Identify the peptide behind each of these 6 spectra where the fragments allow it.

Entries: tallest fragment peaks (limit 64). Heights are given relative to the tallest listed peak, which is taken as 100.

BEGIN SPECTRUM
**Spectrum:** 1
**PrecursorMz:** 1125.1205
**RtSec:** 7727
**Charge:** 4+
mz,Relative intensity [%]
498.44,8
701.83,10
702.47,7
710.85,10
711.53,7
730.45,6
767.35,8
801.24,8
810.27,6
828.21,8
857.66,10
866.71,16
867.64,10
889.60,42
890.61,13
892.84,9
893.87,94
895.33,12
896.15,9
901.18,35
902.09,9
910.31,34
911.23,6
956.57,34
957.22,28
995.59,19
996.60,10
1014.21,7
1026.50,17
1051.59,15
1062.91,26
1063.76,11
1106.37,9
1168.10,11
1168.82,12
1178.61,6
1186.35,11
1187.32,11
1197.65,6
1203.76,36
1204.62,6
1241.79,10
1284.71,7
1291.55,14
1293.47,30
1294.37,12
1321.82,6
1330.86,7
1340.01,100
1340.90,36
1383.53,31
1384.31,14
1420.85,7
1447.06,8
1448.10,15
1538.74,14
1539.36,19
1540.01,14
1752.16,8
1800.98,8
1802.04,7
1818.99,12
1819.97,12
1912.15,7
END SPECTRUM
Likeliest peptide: [TMTpro]-SPQLHGAPLGGTPTLSPPLC[Carbamidomethyl]SPN[Deamidated]GYLGSLK[TMTpro]PGVQGK[TMTpro] as its M+1 isotope
Est. probability: 90%
Mods: a TMTpro tag on the N-terminus, carbamidomethylation on C20, deamidation on N23, a TMTpro tag on K30 and a TMTpro tag on K36
Calculated monoisotopic mass: 4495.4719 Da
Protein match: Neurogenic locus notch homolog protein 1 (NOTCH1, P46531)
Organism: Homo sapiens
Residues whose order the peaks leave open: S1-L4, H5-A7, P8-T12, P13-T14, P18-C20, G24-K30, P31-K36
Ion assignments: b7^2+ at 498.44, a4 at 702.47, b12^2+ at 710.85, b4 at 730.45, b14^2+ at 810.27, b15^2+ at 866.71, y6 at 889.60, y6 isotope at 890.61, y20^3+ at 893.87, b16^2+ at 910.31, y13^2+ at 956.57, b7 at 995.59, b7 isotope at 996.60, y14^2+ at 1014.21, y24^3+ at 1026.50, y15^2+ at 1062.91, y16^2+ at 1106.37, y29^3+ at 1168.10, b30^3+ at 1203.76, y19^2+ at 1291.55, b23^2+ at 1293.47, y20^2+ at 1340.01, y21^2+ at 1383.53, b12 at 1420.85, y24^2+ at 1538.74, b16-H2O at 1800.98, b16 at 1818.99, b16 isotope at 1819.97, y13 at 1912.15

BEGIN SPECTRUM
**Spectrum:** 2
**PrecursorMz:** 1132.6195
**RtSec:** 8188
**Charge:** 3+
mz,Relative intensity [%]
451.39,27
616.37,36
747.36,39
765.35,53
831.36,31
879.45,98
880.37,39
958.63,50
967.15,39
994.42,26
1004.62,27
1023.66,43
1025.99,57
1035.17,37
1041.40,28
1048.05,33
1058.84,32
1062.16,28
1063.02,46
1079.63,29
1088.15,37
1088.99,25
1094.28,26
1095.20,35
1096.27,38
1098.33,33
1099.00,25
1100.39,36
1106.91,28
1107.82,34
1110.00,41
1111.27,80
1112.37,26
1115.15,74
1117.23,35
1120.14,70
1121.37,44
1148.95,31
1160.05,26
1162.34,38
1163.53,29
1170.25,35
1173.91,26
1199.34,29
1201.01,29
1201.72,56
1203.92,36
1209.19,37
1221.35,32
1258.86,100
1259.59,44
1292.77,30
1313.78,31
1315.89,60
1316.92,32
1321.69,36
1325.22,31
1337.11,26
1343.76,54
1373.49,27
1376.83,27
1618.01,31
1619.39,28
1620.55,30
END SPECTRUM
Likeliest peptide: [TMTpro]-VVLMPVNAGQPLHASNIELLDNPGC[Carbamidomethyl]K[TMTpro] as its M+1 isotope
Est. probability: 80%
Ion assignments: y1 at 451.39, b3 at 616.37, b4 or y4-H2O at 747.36, y4 at 765.35, b13^2+ at 831.36, y5 at 879.45, y5 isotope at 880.37, b16^2+ at 967.15, y6 at 994.42, b17^2+ at 1023.66, y16^2+ at 1041.40, b18^2+ at 1088.15, b20^2+ at 1201.01, b21^2+ at 1258.86, b10 at 1313.78, b22^2+ at 1315.89

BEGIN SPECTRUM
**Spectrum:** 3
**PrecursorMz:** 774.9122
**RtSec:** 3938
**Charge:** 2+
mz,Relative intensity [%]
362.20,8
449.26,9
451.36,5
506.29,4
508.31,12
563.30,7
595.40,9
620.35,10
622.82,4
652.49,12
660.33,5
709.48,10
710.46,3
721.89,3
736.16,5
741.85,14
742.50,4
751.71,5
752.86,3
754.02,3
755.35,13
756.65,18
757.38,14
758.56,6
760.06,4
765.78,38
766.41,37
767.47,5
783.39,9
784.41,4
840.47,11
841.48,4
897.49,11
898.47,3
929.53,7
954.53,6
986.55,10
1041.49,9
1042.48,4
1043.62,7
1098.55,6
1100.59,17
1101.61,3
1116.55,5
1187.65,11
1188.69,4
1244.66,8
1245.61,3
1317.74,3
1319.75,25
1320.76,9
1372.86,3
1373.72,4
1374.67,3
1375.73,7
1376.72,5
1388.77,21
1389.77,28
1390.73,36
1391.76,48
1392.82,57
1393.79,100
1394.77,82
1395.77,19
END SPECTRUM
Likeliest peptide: [TMTpro]-GSGGGYGGGSGK[TMTpro]
Est. probability: 99%
Mods: a TMTpro tag on the N-terminus and a TMTpro tag on K12
Calculated monoisotopic mass: 1547.8189 Da
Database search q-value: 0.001
Protein match: Keratin, type I cytoskeletal 9 (KRT9, P35527)
Organism: Homo sapiens
Residues whose order the peaks leave open: none
Ion assignments: b1 at 362.20, b2 at 449.26, y1 at 451.36, b3 at 506.29, y2 at 508.31, b4 at 563.30, y3 at 595.40, b5 at 620.35, y4 at 652.49, y5 at 709.48, y5 isotope at 710.46, prec-H2O^2+ at 765.78, y6 at 766.41, y6 isotope at 767.47, b6 at 783.39, b6 isotope at 784.41, b7 at 840.47, b7 isotope at 841.48, b8 at 897.49, b8 isotope at 898.47, y7 at 929.53, b9 at 954.53, y8 at 986.55, b10 at 1041.49, b10 isotope at 1042.48, y9 at 1043.62, b11 at 1098.55, y10 at 1100.59, y10 isotope at 1101.61, y11 at 1187.65, y11 isotope at 1188.69

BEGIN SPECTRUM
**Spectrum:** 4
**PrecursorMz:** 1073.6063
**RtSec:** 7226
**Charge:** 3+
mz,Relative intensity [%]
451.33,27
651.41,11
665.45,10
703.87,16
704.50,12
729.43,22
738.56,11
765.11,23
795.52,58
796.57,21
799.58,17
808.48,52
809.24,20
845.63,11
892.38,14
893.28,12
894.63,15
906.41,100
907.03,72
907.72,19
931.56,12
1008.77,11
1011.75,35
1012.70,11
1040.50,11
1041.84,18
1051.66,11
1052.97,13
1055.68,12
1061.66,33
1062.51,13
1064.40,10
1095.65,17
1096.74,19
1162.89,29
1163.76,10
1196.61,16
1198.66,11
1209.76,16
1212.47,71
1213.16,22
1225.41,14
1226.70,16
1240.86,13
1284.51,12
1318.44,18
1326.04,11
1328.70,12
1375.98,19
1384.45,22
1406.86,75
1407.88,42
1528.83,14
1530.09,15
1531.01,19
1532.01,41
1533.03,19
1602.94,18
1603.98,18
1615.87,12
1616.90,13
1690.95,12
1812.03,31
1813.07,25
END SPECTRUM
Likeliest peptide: [TMTpro]-YDALK[TMTpro]EEASPVPLTSNVGSTVK[TMTpro] as its M+1 isotope
Est. probability: 98%
Mods: a TMTpro tag on the N-terminus, a TMTpro tag on K5 and a TMTpro tag on K22
Calculated monoisotopic mass: 3216.8063 Da
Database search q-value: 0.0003
Protein match: Synergin gamma (SYNRG, Q9UMZ2)
Organism: Homo sapiens
Residues whose order the peaks leave open: A3-L4, K5-E6, P10-V11, P12-L13, T20-V21
Ion assignments: y1 at 451.33, y3 at 651.41, y11^2+ at 703.87, b7^2+ at 729.43, y4 at 738.56, b8^2+ at 765.11, y5 at 795.52, y5 isotope at 796.57, b9^2+ at 808.48, y14^2+ at 845.63, y6 at 894.63, b11^2+ at 906.41, y7 at 1008.77, b13^2+ at 1011.75, y8 at 1095.65, b15-H2O^2+ at 1096.74, b16^2+ at 1162.89, y9 at 1196.61, b17^2+ at 1212.47, y18^2+ at 1226.70, b18^2+ at 1240.86, b19^2+ at 1284.51, y20^2+ at 1318.44, b6 at 1328.70, y21^2+ at 1375.98, b21^2+ at 1384.45, y11 at 1406.86, y11 isotope at 1407.88, b8 at 1528.83, y13 at 1602.94, y13 isotope at 1603.98, b9 at 1615.87, b9 isotope at 1616.90, b11 at 1812.03, b11 isotope at 1813.07

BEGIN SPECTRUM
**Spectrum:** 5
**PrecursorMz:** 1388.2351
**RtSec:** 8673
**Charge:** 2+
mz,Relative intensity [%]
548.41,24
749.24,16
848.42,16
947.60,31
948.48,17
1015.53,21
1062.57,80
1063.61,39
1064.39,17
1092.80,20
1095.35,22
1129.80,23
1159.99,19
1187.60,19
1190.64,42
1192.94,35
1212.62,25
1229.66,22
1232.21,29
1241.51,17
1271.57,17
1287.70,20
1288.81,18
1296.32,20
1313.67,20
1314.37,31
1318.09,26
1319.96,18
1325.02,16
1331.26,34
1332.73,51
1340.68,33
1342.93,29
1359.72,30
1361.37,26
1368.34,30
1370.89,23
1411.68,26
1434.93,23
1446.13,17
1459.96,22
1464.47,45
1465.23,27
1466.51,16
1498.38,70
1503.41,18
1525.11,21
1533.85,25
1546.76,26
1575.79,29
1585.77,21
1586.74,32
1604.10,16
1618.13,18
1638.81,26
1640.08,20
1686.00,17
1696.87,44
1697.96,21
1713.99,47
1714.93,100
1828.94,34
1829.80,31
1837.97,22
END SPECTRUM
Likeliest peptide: [TMTpro]-VEESVVN[Deamidated]QGWITLQEAGINLDR
Est. probability: 90%
Mods: a TMTpro tag on the N-terminus and deamidation on N7
Calculated monoisotopic mass: 2774.4411 Da
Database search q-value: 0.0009
Protein match: Bifunctional ligase/repressor BirA (birA, P06709)
Organism: Escherichia coli
Residues whose order the peaks leave open: V1-V5, G9-I11, T12-L13, Q14-R22
Ion assignments: b5 at 848.42, b6 at 947.60, b6 isotope at 948.48, y9 at 1015.53, b7 at 1062.57, b7 isotope at 1063.61, b8 at 1190.64, y11-NH3 at 1212.62, y11 or b9-H2O at 1229.66, b11 at 1546.76, y14 at 1585.77, y15-NH3 at 1696.87, y15-NH3 isotope at 1697.96, y15 at 1713.99, y16 at 1828.94, y16 isotope at 1829.80

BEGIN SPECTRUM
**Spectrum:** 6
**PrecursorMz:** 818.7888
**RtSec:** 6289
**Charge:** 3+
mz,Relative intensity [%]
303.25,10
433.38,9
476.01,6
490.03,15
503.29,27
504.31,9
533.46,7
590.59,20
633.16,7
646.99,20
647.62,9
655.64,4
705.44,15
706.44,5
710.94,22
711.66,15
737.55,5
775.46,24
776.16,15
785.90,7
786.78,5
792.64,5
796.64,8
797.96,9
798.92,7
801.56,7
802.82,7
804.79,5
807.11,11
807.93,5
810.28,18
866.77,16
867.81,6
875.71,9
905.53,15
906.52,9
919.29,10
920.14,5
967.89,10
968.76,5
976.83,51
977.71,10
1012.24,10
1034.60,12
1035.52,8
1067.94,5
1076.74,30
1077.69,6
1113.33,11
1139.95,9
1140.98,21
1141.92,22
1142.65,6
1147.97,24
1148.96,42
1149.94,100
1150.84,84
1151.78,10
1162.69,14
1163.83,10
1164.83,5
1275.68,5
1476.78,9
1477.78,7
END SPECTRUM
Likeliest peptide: [TMTpro]-K[TMTpro]QISNLQQ[Deamidated]SISDAEQR
Est. probability: 95%
Mods: a TMTpro tag on the N-terminus, a TMTpro tag on K1 and deamidation on Q8
Calculated monoisotopic mass: 2453.3371 Da
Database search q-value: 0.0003
Protein match: Keratin, type II cytoskeletal 1 (KRT1, P04264)
Organism: Homo sapiens
Residues whose order the peaks leave open: S9-I10
Ion assignments: y2 at 303.25, b2^2+ at 433.38, b3^2+ at 490.03, y4 at 503.29, y4 isotope at 504.31, b4^2+ at 533.46, b5^2+ at 590.59, b6^2+ at 646.99, y6 at 705.44, y6 isotope at 706.44, b7^2+ at 710.94, b1 at 737.55, b8^2+ at 775.46, y7-NH3 at 801.56, b9-H2O^2+ at 810.28, b10-H2O^2+ at 866.77, b10^2+ at 875.71, y8 at 905.53, y8 isotope at 906.52, b11^2+ at 919.29, b12-H2O^2+ at 967.89, b12^2+ at 976.83, b13^2+ at 1012.24, y9 at 1034.60, y9 isotope at 1035.52, b14^2+ at 1076.74, b15^2+ at 1140.98, y10 at 1162.69, y10 isotope at 1163.83, y11 at 1275.68, y13 at 1476.78, y13 isotope at 1477.78

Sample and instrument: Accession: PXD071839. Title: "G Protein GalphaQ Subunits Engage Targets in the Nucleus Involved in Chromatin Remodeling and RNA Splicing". Organism(s): Homo sapiens. Proximity labeling screen to identify signaling partners of the G protein alpha subunit Galphaq in HEK293A cells using TurboID fused to wild-type or constitutively active (Q209L) Galphaq, with a plasma membrane-targeted TurboID-CaaX as a non-specific control, each in triplicate. Biotinylated proteins were captured by streptavidin and quantified by TMT10plex multiplexed LC-MS/MS. The sample: strain: HEK293A; material: cells; extract: streptavidin pulldown of biotinylated proteins; multiplexed conditions: Galphaq(Q209L)-TurboID, Galphaq(wild type)-TurboID, TurboID-CaaX control. The proteins had been digested by trypsin. MS2 spectra: CID, acquired on Orbitrap Fusion. The fragment scans are low resolution (about ±0.5 m/z).